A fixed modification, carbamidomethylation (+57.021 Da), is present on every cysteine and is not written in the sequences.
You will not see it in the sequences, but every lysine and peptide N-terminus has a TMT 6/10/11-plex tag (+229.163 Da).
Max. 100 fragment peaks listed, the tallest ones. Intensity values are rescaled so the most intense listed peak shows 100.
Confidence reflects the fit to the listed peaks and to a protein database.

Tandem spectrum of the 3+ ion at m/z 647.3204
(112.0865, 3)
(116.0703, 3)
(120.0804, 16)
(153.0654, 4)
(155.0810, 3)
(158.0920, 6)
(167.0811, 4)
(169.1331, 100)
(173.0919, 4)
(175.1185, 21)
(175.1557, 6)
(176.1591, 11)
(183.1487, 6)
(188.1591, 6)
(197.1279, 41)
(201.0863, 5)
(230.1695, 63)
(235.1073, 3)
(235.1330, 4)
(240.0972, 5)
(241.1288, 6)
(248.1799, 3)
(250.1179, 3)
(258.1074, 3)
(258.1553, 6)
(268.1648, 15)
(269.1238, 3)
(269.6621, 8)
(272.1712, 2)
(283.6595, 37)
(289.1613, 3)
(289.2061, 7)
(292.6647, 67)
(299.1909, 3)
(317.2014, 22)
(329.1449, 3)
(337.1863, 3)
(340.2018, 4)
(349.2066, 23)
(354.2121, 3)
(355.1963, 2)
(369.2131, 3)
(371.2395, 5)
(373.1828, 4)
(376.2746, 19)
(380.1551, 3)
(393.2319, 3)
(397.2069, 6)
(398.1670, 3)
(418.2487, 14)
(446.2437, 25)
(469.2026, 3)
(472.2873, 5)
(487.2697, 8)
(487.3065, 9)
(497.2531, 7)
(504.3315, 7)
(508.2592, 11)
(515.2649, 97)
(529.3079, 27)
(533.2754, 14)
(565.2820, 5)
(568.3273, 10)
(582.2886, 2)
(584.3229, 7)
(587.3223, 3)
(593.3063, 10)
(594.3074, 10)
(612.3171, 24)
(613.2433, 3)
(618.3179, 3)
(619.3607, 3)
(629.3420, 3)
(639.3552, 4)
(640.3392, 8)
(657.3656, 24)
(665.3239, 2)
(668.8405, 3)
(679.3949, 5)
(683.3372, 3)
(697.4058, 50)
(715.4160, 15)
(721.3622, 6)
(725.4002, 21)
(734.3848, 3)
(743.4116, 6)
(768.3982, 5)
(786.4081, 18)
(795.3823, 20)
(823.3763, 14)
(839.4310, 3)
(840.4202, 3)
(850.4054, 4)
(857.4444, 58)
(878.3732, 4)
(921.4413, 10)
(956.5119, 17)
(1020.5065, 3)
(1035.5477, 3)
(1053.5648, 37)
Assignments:
mz,ion
175.12,y1 +R
593.31,y5
721.36,y6 +Q
850.41,y7 +E
921.44,y8 +A
1020.51,y9 +V
317.20,b1 +S
446.24,b2 +E
613.24,b3 +S[Phospho]
823.38,b5 +PI
158.09,y1-17
258.16,y2-64
153.07,y2-17(2+)
371.24,y3-64
472.29,y4-64
529.31,y5-64
657.37,y6-64
786.41,y7-64
857.44,y8-64
956.51,y9-64
1053.56,y10-64
515.26,b3-98
612.32,b4-98
725.40,b5-98
289.21,a1
418.25,a2
795.38,a5
268.16,internal-PVA
329.14,internal-AEQ
397.21,internal-PVAE
582.29,internal-PVAEQG
112.09,Imm-R-17
230.17,cleaved tag
First choice: SES[Phospho]PIPVAEQGTLM[Oxidation]R
Confidence in the match: 99%
Modifications: phosphorylation on S3 and oxidation on M14 | Elemental formula: C76[13C]4H136N20[15N]O30PS | Mass error: +3.5 ppm | Share of listed intensity explained: 48% | Backbone bonds with an ion: 10 of 14 | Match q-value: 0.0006 | Protein's organism: Homo sapiens | Measured neutral mass: 1938.939 Da

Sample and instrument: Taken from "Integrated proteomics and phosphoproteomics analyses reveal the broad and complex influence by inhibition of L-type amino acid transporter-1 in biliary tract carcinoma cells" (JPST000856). Organism of origin: Homo sapiens. Experimental condition: strain: KKU-100; material: biliary tract cancer cells; extract: IMAC phosphopeptide enrichment. Protease: trypsin. The instrument used was Q Exactive.